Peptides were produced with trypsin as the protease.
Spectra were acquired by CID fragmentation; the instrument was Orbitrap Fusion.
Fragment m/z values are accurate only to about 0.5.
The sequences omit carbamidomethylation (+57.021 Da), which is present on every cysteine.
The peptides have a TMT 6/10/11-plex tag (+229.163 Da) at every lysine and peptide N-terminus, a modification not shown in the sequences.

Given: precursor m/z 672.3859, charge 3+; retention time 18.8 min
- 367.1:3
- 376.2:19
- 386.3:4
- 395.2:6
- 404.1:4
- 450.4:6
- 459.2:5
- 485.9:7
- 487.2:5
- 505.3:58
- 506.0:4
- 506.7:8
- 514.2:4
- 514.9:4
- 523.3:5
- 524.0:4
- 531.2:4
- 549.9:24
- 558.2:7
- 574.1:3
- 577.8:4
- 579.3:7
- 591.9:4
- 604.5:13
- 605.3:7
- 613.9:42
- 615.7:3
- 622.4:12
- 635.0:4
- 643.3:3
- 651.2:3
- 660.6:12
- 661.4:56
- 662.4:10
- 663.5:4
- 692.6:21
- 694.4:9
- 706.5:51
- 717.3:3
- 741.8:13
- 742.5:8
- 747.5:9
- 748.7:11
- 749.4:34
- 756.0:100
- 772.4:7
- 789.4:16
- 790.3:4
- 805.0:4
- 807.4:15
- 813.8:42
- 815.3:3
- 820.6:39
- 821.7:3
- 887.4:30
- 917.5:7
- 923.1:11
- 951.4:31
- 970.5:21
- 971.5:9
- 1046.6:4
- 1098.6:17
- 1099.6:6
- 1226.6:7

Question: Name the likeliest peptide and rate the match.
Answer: HLVDLYQQQGVEK [99%]

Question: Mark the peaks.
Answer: 367.1 -> b1, 376.2 -> y1, 459.2 -> y6++, 485.9 -> b6++, 505.3 -> y2, 523.3 -> y7++, 549.9 -> b7++, 579.3 -> b3, 604.5 -> y3, 605.3 -> y3 isotope, 613.9 -> b8++, 661.4 -> y4, 662.4 -> y4 isotope, 694.4 -> b4, 706.5 -> b10++, 756.0 -> b11++, 772.4 -> y5-NH3, 789.4 -> y5, 790.3 -> y5 isotope, 807.4 -> b5, 820.6 -> b12++, 917.5 -> y6, 970.5 -> b6, 971.5 -> b6 isotope, 1098.6 -> b7, 1099.6 -> b7 isotope, 1226.6 -> b8

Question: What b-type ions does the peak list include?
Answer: b1, b3, b4, b5, b6, b7, b8, b10, b11 and b12.